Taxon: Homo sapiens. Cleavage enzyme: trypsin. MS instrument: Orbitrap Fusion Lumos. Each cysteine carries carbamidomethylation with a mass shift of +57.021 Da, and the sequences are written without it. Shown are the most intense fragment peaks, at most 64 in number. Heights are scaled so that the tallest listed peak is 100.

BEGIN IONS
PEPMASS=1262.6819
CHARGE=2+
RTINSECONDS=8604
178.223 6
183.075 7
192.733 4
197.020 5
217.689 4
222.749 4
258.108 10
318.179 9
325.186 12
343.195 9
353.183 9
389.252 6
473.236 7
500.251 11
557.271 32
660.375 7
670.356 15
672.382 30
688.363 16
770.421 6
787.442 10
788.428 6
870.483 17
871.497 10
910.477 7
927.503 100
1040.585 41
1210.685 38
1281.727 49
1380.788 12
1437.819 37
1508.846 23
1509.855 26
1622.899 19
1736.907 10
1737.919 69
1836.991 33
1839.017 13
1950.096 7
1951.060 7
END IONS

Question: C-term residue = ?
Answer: It is arginine (R).

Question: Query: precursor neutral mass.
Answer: Multiplying (m/z − 1.00728) by 2 gives a neutral mass of 2523.349 Da.

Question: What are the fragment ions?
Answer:
389.25  y3 +LTR
672.38  y5 +PW
870.48  y7 +PT
927.50  y8 +G
1040.59  y9 +I
1210.69  y11 +GI
1281.73  y12 +A
1380.79  y13 +V
1437.82  y14 +G
1508.85  y15 +A
1622.90  y16 +N
1737.92  y17 +N[Deamidated]
1836.99  y18 +V
1950.10  y19 +L
258.11  b3 +EAG
688.36  b7
910.48  y8-NH3
183.08  b2-H2O
353.18  b4-H2O
500.25  b5-H2O
557.27  b6-H2O
670.36  b7-H2O
660.38  a7
318.18  GLF internal
1509.86  y15 isotope

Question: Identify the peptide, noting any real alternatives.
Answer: EAGLFGLVN[Deamidated]NAGVAGIIGPTPWLTR, 98%

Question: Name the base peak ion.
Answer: m/z 927.503, ion y8, the last 8 residues (GPTPWLTR), charge 1+.

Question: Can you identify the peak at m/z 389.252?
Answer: m/z 389.252 is identified as y3, representing the last 3 residues (LTR), charge 1+.

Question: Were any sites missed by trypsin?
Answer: No missed sites.